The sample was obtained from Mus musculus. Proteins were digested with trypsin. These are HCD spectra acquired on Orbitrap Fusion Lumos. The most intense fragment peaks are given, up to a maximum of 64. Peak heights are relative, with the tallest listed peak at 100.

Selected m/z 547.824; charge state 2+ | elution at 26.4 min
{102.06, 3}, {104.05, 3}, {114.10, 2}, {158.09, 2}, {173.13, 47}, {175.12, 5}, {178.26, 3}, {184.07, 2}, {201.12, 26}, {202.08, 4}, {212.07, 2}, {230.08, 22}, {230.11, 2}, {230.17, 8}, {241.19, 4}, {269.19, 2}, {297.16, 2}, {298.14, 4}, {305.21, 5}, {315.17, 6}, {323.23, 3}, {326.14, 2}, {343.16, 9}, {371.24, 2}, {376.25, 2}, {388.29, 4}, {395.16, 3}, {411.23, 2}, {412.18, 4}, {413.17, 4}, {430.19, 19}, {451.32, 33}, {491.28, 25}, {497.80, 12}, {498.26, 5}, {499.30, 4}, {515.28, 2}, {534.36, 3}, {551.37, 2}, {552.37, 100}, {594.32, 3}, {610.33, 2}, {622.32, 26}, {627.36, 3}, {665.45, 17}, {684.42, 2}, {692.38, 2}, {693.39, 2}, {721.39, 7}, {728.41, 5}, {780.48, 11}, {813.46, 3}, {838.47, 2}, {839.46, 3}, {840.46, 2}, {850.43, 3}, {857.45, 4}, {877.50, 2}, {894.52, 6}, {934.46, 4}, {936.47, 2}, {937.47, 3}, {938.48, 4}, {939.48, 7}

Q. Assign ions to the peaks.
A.
451.32: y1
552.37: y2
665.45: y3
780.48: y4
894.52: y5
201.12: b2
315.17: b3
430.19: b4
534.36: y2-H2O
877.50: y5-NH3
297.16: b3-H2O
298.14: b3-NH3
412.18: b4-H2O
413.17: b4-NH3
173.13: a2
202.08: internal ND-CO
230.08: internal ND
343.16: internal LND
305.21: whole tag

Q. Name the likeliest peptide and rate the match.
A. SLNDITK[TMTpro] [secure]

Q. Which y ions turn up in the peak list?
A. y1, y2, y3, y4 and y5.

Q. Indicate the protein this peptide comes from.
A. ATP synthase peripheral stalk subunit OSCP, mitochondrial (Atp5po, Q9DB20), residues 91 to 97.

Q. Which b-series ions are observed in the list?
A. b2, b3 and b4.

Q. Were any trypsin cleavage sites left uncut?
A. Missed sites: 0.